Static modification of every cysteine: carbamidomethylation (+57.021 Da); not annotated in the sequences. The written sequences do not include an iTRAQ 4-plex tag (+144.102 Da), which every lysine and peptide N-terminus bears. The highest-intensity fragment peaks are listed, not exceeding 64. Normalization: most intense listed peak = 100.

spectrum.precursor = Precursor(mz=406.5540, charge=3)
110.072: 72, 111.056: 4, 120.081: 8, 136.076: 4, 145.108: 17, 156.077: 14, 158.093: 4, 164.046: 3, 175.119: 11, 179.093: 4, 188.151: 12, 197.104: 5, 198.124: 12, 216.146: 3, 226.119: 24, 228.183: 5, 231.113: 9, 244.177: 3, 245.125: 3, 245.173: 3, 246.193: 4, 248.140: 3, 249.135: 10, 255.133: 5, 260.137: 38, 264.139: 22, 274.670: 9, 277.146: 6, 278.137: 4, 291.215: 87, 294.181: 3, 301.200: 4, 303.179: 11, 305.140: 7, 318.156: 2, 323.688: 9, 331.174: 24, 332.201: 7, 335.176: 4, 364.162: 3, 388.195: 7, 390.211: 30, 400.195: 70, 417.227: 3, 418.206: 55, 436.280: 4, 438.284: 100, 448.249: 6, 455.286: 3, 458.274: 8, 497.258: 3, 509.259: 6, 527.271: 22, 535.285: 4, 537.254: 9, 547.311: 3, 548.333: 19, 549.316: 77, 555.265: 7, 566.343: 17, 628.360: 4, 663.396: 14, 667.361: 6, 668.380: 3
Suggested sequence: DASHPQFK
Estimated probability: 99%
Modifications: only the fixed ones
Elemental formula: C49[13C]6H84N14[15N]2O15
Theoretical neutral mass: 1216.6444 Da
Error: -3.5 ppm
Matched intensity: 76%
Backbone bonds with an ion: 7 of 7
Source protein: Isochorismatase domain-containing protein 2A (Isoc2a, P85094)
Protein positions: 171-178
Organism: Mus musculus
Measured neutral mass: 1216.640 Da
Order not shown by the fragments: none
Fragment matches: y2 (438.284) | y1 (291.215) | y3-NH3 (549.316) | imm(H) (110.072) | b3-H2O (400.195) | b3 (418.206) | b1 (260.137) | a3 (390.211) | b2 (331.174) | internal PQ (226.119) | a4 (527.271) | y3-H2O (548.333) | y3 (566.343) | cleaved tag (145.108) | y4 (663.396) | internal PQ-CO (198.124) | a2 (303.179) | b4-H2O (537.254) | y4-NH3^2 (323.688) | imm(F) (120.081) | b4 (555.265) | y4^2 (332.201) | b4^2 (278.137)

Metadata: The biological source of the sample is Mus musculus. Protease for the digest: trypsin. Instrument | Q Exactive.